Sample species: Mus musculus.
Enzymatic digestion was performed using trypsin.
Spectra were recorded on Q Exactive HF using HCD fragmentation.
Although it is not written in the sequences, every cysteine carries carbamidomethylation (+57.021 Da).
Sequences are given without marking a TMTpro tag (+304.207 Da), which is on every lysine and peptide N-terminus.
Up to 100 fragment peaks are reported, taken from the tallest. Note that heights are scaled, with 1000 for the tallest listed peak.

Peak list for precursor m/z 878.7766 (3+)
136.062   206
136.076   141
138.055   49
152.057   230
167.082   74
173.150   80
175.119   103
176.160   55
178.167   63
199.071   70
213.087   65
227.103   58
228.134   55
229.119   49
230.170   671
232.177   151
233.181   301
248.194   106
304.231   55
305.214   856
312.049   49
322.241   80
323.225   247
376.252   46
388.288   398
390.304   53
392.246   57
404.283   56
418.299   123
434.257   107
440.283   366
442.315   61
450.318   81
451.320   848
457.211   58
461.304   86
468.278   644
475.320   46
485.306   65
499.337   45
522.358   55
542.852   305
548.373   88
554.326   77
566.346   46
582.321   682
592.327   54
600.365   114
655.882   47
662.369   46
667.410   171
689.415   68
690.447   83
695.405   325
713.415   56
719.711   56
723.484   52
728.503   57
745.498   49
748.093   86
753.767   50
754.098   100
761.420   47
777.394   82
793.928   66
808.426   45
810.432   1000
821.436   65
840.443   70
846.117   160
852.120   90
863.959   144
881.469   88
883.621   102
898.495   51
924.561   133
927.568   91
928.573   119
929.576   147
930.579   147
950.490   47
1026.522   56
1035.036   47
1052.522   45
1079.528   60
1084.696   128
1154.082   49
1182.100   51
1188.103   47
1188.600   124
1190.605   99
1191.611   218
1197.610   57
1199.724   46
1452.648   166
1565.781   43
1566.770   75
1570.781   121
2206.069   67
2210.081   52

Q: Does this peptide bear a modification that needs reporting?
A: Yes, the peptide carries phosphorylation on S6.

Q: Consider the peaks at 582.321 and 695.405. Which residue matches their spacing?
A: Here the gap is 113.084, a match for leucine or isoleucine (L/I) with its residue mass of 113.084.

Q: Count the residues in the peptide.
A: Number of residues: 14.

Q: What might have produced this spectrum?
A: YNLDAS[Phospho]EEEDSNKK - very strong

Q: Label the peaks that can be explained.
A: 136.08 = Imm-Y; 228.13 = internal NL; 229.12 = internal LD; 305.21 = tag ion; 440.28 = a1; 442.32 = y2++; 451.32 = y1; 468.28 = b1; 499.34 = y3++; 542.85 = y4++; 554.33 = a2; 582.32 = b2; 600.37 = y5++; 655.88 = y6-H2O++; 667.41 = a3; 695.41 = b3; 793.93 = y8++; 810.43 = b4; 846.12 = precursor-H3PO4+++; 863.96 = y10-H3PO4++; 881.47 = b5; 883.62 = y2; 950.49 = b6-H3PO4; 1035.04 = y13-H3PO4++; 1079.53 = b7-H3PO4; 1084.70 = y4; 1199.72 = y5; 1452.65 = b10-H3PO4

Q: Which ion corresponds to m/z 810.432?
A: m/z 810.432 = b4; the first 4 residues (YNLD), charge 1+.

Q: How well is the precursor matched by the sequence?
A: The deviation from the calculated m/z of 878.7754 is +1.4 ppm.